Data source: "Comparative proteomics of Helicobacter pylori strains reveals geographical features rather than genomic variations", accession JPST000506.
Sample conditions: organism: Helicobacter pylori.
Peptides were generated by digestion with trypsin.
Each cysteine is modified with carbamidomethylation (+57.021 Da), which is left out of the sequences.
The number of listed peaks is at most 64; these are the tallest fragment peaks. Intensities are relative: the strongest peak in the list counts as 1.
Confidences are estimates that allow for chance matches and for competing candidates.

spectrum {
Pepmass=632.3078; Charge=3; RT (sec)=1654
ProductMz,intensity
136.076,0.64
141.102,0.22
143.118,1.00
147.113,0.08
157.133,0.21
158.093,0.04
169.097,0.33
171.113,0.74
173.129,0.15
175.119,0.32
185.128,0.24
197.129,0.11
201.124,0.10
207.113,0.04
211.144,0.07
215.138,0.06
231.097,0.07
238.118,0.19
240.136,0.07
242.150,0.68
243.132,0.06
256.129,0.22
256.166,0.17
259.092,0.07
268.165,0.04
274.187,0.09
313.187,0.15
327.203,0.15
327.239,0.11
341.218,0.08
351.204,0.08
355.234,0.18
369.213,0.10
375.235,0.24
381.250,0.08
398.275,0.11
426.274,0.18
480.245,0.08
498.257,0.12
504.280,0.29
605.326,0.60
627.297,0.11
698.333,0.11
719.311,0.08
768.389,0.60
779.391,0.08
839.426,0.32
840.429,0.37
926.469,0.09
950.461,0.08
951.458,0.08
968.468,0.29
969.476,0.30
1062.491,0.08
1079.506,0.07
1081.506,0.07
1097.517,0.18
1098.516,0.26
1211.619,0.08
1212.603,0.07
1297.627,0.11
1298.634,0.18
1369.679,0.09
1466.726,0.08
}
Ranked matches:
#1 (pyro)-QLHNNEHLFEGLFGEK [weak]
#2 (pyro)-QLHNNEHLFEGIFGEK [weak]
The sequence fits with Ile and with Leu.
Observed mass: 1893.902 Da
Annotation, assuming the first: 147.113 = y1, 197.129 = a2, 207.113 = b2-H2O, 480.245 = y4, 719.311 = b6, 779.391 = y7, 926.469 = y8, 1098.516 = b9-H2O
Another precursor seems to contribute: AVALAPASLEEAYTETVR/3 at m/z 631.00, with 171.113 = b2, 175.119 = y1, 242.150 = b3, 274.187 = y2, 355.234 = b4, 375.235 = y3, 426.274 = b5, 504.280 = y4, 605.326 = y5, 768.389 = y6, 839.426 = y7, 968.468 = y8, 1097.517 = y9, 1297.627 = y11